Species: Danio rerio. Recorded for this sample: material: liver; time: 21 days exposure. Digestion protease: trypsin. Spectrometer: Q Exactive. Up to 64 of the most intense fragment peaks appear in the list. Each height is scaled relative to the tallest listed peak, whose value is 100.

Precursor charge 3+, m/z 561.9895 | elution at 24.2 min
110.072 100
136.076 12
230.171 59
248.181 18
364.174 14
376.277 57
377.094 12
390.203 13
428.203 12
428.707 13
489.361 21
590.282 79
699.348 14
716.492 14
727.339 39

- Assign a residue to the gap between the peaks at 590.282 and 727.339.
  Subtraction gives 137.057, which matches the residue mass of histidine (H) (137.059).

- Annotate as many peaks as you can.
  376.277 -> y1, 489.361 -> y2, 716.492 -> y4, 390.203 -> b1, 590.282 -> b3, 727.339 -> b4, 364.174 -> b4++, 428.203 -> b5++, 699.348 -> a4, 110.072 -> H immonium, 230.171 -> whole tag, 428.707 -> b5++ iso1

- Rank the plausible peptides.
  - (tmt)-C(cam)AEHQINLIK(tmt)	99%

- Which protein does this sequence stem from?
  40S ribosomal protein S12 (rps12, Q6PC90), residues 69 to 78.

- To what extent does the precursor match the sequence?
  Calculation gives m/z 561.9921, hence an error of -4.6 ppm.

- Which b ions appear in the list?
  b1, b3, b4 and b5.

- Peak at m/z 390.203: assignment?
  m/z 390.203: b1, the first residue (C), charge 1+.